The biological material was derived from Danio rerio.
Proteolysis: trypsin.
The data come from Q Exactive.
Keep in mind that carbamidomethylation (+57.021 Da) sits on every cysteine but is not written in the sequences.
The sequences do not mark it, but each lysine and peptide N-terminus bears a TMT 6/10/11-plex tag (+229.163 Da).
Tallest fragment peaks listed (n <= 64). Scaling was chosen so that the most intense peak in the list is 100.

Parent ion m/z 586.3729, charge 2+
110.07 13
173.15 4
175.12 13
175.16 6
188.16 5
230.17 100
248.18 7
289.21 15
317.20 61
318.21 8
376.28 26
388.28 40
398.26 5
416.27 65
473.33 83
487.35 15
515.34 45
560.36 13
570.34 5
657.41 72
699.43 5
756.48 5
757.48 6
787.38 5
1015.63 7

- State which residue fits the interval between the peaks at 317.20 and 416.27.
  The gap is 99.07, which matches valine (V), residue mass 99.07.

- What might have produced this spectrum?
  1) SVVPSPK [confident]

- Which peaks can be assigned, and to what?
  376.28 [y1 +K]; 473.33 [y2 +P]; 560.36 [y3 +S]; 657.41 [y4 +P]; 756.48 [y5 +V]; 317.20 [b1 +S]; 416.27 [b2 +V]; 515.34 [b3 +V]; 699.43 [b5 +PS]; 398.26 [b2-H2O]; 289.21 [a1]; 388.28 [a2]; 487.35 [a3]; 230.17 [cleaved tag]